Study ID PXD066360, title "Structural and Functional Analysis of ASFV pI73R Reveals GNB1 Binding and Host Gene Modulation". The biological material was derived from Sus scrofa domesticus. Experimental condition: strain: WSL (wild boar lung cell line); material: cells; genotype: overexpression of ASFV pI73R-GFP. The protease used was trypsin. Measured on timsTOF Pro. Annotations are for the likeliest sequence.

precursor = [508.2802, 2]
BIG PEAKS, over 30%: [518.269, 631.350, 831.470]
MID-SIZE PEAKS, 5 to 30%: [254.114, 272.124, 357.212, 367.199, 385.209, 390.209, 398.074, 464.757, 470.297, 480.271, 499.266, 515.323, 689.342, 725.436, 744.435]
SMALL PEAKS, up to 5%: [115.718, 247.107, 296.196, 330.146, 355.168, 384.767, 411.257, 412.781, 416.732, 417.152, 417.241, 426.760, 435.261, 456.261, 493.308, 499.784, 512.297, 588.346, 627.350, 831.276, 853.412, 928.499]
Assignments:
254.114  b3-H2O
272.124  b3
357.212  a4
367.199  b4-H2O
385.209  b4
390.209  y4
411.257  internal-PSLL
464.757  y9++
518.269  y5
631.350  y6
744.435  y7
831.470  y8
Top hit: SPSLLQSGAR
Est. probability: 99%
Other possibilities: none close
Modified residues: none; Theoretical neutral mass: 1014.5458 Da; Precursor mass error: +0.0 ppm; Share of listed intensity explained: 70%; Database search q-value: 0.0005; Precursor neutral mass: 1014.546 Da